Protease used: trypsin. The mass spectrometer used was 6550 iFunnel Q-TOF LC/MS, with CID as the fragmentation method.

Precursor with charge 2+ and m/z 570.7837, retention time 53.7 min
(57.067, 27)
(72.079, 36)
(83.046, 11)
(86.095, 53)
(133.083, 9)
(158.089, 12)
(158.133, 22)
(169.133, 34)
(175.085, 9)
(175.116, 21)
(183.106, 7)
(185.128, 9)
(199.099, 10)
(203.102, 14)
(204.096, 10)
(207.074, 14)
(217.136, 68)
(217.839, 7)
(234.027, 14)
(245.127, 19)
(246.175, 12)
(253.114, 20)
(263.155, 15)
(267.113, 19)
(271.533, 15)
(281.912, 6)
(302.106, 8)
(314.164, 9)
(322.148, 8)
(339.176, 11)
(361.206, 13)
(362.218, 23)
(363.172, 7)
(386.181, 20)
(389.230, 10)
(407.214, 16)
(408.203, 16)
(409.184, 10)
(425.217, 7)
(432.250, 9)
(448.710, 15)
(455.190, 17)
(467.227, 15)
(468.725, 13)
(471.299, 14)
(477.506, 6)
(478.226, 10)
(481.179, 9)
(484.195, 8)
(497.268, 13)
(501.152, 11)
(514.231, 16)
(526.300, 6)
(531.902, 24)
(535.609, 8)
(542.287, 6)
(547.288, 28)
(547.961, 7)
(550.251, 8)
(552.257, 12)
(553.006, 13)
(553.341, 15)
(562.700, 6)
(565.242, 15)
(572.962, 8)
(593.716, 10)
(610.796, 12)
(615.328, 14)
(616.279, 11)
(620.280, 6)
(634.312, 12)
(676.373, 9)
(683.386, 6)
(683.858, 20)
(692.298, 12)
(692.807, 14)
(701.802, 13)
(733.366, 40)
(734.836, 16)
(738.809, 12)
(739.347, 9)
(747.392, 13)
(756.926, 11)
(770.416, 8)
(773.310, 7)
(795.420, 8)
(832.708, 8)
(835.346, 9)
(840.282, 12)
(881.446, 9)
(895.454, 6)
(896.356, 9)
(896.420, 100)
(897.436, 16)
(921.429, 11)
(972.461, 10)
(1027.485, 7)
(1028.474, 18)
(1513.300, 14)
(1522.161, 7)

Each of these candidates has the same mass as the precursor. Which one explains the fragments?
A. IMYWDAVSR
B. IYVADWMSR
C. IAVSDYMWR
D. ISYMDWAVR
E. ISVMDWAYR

IMYWDAVSR, choice A.

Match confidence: probable
Fragment assignments:
ion	m/z
y7	896.42
a2	217.14
immonium L/I	86.10
y6	733.37
immonium V	72.08
y5	547.29
y1	175.12
b2	245.13
y8^2+	514.23
b3	408.20
y7^2+	448.71
y1-NH3	158.09
y4	432.25
y8	1027.49